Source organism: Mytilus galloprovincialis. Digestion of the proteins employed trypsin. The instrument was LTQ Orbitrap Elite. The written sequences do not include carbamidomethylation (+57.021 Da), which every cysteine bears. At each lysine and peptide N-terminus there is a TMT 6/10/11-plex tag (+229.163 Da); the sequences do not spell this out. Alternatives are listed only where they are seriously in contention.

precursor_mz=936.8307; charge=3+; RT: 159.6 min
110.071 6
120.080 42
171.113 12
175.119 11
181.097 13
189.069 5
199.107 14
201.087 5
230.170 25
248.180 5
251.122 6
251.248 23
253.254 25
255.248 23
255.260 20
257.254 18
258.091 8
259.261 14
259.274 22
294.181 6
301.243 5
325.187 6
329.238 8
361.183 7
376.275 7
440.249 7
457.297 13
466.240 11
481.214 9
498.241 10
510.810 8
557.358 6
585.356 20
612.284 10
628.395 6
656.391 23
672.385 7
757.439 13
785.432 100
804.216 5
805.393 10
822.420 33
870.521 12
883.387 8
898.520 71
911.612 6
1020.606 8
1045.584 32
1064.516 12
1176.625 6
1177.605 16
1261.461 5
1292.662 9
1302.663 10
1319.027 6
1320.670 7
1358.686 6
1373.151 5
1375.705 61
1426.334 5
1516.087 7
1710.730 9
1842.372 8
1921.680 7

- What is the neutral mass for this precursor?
  2807.470 Da, from (m/z − 1.00728) × 3.

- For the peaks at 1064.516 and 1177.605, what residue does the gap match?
  The gap comes to 113.089. The residue that fits is leucine or isoleucine (L/I), residue mass 113.084.

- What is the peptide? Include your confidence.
  VQQAELFMGSLPTLQNPLNHGER, 99%

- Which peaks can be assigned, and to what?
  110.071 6 Imm-H
120.080 42 Imm-F
171.113 12 int PT-CO
175.119 11 y1
181.097 13 y3²⁺
189.069 5 int MG
199.107 14 int PT
201.087 5 int AE
230.170 25 cleaved tag
248.180 5 ?
251.122 6 ?
251.248 23 ?
253.254 25 ?
255.248 23 ?
255.260 20 ?
257.254 18 ?
258.091 8 ?
259.261 14 ?
259.274 22 ?
294.181 6 ?
301.243 5 a1
325.187 6 int NPL
329.238 8 b1
361.183 7 y3
376.275 7 ?
440.249 7 int PTLQ
457.297 13 b2
466.240 11 ?
481.214 9 y4-NH3
498.241 10 y4
510.810 8 ?
557.358 6 a3
585.356 20 b3
612.284 10 y5
628.395 6 a4
656.391 23 b4
672.385 7 ?
757.439 13 a5
785.432 100 b5
804.216 5 ?
805.393 10 y7-NH3
822.420 33 y7
870.521 12 a6
883.387 8 ?
898.520 71 b6
911.612 6 ?
1020.606 8 ?
1045.584 32 b7
1064.516 12 y9
1176.625 6 b8
1177.605 16 y10
1261.461 5 ?
1292.662 9 ?
1302.663 10 b10-H2O
1319.027 6 ?
1320.670 7 b10
1358.686 6 y12-NH3
1373.151 5 ?
1375.705 61 y12
1426.334 5 ?
1516.087 7 ?
1710.730 9 ?
1842.372 8 ?
1921.680 7 ?

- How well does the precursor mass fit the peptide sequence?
  Referenced to the computed m/z of 936.8270, the error is +4.0 ppm.